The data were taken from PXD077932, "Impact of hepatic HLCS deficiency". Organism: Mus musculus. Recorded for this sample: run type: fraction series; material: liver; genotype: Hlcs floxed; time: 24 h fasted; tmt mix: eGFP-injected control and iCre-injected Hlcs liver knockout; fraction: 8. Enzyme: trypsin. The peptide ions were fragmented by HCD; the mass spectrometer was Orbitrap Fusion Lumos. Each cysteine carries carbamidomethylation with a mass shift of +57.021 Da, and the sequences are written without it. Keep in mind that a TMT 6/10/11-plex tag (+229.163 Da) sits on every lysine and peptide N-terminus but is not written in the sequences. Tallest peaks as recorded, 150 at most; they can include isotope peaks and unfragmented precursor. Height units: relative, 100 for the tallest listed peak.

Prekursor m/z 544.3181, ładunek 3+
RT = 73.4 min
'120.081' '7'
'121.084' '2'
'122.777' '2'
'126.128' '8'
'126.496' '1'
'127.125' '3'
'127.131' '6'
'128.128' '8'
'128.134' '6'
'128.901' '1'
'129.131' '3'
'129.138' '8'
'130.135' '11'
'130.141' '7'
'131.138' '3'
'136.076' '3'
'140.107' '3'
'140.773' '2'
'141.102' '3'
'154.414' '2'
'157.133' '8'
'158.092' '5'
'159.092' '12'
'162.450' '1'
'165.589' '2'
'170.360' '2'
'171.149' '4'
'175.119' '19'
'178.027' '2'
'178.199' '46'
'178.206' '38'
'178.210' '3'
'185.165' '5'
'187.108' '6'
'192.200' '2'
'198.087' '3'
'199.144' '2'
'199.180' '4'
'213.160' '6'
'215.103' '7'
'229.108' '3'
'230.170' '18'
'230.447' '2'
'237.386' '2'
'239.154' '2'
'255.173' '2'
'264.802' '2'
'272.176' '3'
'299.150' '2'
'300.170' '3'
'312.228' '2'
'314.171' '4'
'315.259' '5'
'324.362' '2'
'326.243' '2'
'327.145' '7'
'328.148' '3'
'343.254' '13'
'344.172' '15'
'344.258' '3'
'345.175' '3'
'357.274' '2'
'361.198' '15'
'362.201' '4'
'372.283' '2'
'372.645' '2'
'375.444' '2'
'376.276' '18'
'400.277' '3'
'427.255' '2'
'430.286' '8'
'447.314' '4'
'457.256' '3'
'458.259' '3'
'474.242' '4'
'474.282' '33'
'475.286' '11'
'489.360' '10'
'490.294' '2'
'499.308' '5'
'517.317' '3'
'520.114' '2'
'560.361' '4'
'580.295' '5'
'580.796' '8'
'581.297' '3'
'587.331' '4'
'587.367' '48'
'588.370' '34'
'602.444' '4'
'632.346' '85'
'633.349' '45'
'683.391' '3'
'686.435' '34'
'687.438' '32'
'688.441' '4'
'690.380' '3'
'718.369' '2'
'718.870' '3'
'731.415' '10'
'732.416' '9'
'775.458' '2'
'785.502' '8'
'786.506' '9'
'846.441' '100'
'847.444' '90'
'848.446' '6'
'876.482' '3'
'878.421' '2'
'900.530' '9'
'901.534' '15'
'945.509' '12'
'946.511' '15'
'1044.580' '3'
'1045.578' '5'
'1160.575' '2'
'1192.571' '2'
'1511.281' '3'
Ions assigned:
175.119,y1 +R
361.198,y2 +W
474.282,y3 +L
587.367,y4 +L
686.435,y5 +V
785.502,y6 +V
900.530,y7 +D
343.254,b1 +I
430.286,b2 +S
517.317,b3 +S
632.346,b4 +D
731.415,b5 +V
846.441,b6 +D
945.509,b7 +V
1044.580,b8 +V
158.092,y1-17
344.172,y2-17
457.256,y3-17
499.308,b3-18
315.259,a1
171.149,VV-28 internal
185.165,VL-28 internal
187.108,DV-28 internal
199.144,VV internal
213.160,VL internal
215.103,DV internal
272.176,LW-28 internal
300.170,LW internal
312.228,VVL internal
314.171,VDV internal
326.243,VLL internal
427.255,DVVL internal
159.092,immonium W
230.170,whole tag
126.128,reporter
127.125,reporter
127.131,reporter
128.128,reporter
128.134,reporter
129.131,reporter
129.138,reporter
130.135,reporter
130.141,reporter
131.138,reporter
344.258,b1 13C
345.175,y2-17 13C
362.201,y2 13C
475.286,y3 13C
588.370,y4 13C
633.349,b4 13C
732.416,b5 13C
847.444,b6 13C
848.446,b6 13C2
Best candidate: ISSDVDVVLLWR (confident)
Modified residues: only the fixed ones | Formula: C72[13C]4H124N17[15N]O21 | Mass error: +1.9 ppm | Share of listed intensity explained: 69% | From protein: Microsomal triglyceride transfer protein large subunit (Mttp, O08601) | Protein positions: 59-70